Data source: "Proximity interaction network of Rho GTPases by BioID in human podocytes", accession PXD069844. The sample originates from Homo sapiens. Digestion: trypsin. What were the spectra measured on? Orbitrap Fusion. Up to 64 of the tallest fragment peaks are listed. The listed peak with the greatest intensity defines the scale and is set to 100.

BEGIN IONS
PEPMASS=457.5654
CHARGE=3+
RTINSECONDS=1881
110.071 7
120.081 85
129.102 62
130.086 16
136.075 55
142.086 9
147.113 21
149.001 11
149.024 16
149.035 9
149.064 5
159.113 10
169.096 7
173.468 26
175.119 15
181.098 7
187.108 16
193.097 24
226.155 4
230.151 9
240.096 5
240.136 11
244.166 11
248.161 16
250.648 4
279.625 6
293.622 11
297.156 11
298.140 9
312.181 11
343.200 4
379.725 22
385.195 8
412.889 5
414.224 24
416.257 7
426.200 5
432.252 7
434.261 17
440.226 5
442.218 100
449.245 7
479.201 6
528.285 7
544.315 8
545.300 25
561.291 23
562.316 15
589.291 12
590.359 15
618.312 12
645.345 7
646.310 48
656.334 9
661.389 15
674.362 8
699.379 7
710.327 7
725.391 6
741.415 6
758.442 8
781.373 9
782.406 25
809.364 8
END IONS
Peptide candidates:
1. RGGGGGFGYQK[+58.0055]TK, probability 0.75
Observed mass: 1369.674 Da
Peaks accounted for:
120.081,F immonium
129.102,y1-H2O
130.086,y1-NH3
136.075,Y immonium
147.113,y1
193.097,b5²⁺
230.151,y2-H2O
248.161,y2
385.195,b5
414.224,a6
416.257,y3-H2O
434.261,y3
442.218,b6
544.315,y4-H2O
545.300,y4-NH3
561.291,a7
562.316,y4
589.291,b7
618.312,a8
646.310,b8
725.391,y5
781.373,a9
782.406,y6
809.364,b9